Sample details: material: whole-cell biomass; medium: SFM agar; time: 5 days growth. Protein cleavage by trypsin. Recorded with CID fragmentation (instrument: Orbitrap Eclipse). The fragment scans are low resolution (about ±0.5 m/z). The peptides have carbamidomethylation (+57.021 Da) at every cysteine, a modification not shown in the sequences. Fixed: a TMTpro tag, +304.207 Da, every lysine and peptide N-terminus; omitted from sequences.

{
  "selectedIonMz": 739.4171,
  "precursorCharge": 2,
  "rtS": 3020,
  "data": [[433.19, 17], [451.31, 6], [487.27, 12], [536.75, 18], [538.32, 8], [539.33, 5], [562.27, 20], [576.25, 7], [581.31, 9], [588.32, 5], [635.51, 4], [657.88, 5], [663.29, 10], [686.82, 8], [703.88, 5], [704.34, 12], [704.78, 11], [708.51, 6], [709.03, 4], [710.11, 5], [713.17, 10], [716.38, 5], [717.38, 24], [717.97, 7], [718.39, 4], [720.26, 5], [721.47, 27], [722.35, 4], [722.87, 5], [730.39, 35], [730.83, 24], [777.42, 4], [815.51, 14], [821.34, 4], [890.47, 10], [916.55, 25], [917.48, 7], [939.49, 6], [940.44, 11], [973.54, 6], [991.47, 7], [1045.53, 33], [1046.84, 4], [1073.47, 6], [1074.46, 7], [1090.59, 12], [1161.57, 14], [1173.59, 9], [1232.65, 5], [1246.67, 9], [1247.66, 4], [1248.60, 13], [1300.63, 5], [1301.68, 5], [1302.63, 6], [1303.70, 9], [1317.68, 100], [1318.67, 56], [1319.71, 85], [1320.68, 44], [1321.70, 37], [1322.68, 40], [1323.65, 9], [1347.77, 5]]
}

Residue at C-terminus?
R, arginine.

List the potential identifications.
QETGGLTVAAAR
Match confidence: near certain

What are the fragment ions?
b1 433.19, y5 487.27, b2 562.27, y6 588.32, b3 663.29, b4 720.26, p-H2O++ 730.39, b5 777.42, y9 815.51, b6 890.47, y10 916.55, y10 iso1 917.48, b7-H2O 973.54, b7 991.47, y11 1045.53, b8-NH3 1073.47, b8 1090.59, b9 1161.57, b10 1232.65, b11 1303.70

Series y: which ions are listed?
y5, y6, y9, y10 and y11.

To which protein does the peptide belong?
ABC transporter permease (KY5_7460, A0A291QLN6), residues 112 to 123.

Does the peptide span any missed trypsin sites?
The peptide contains none.

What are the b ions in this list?
b1, b2, b3, b4, b5, b6, b7, b8, b9, b10 and b11.